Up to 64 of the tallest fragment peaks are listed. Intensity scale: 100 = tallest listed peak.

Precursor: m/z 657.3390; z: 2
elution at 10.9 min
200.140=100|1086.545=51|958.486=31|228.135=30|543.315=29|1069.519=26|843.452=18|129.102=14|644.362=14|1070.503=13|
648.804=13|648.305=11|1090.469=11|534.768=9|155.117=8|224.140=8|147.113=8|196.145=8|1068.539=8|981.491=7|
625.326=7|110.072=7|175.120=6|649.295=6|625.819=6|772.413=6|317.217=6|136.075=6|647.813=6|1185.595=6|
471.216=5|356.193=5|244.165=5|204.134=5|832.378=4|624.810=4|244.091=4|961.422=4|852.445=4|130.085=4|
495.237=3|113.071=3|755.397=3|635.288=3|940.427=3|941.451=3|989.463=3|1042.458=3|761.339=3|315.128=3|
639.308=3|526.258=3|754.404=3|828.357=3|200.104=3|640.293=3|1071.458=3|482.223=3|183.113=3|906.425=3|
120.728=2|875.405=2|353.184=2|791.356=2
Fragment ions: 147.11 y1; 317.22 y3; 543.32 y5; 644.36 y6; 772.41 y7; 843.45 y8; 958.49 y9; 1086.55 y10; 1185.60 y11; 228.14 b2; 356.19 b3; 471.22 b4; 129.10 y1-H2O; 130.09 y1-NH3; 754.40 y7-H2O; 755.40 y7-NH3; 941.45 y9-NH3; 1068.54 y10-H2O; 1069.52 y10-NH3; 534.77 y10-H2O++; 200.14 a2; 200.10 internal-AQ; 244.09 internal-QD; 315.13 internal-QDA
Peptide: [+57.0215]-AVQDAQTPEGLK
Reliability: 75%
Other candidates: something unlisted (25%)
Measured neutral mass: 1312.663 Da

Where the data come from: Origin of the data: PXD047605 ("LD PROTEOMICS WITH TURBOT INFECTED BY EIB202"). Sample species: Scophthalmus maximus. Experimental condition: material: liver lipid droplets; time: 48 hours post-injection; treatment: PBS injection (control). Digest: trypsin. Data were collected with HCD fragmentation on Q Exactive HF.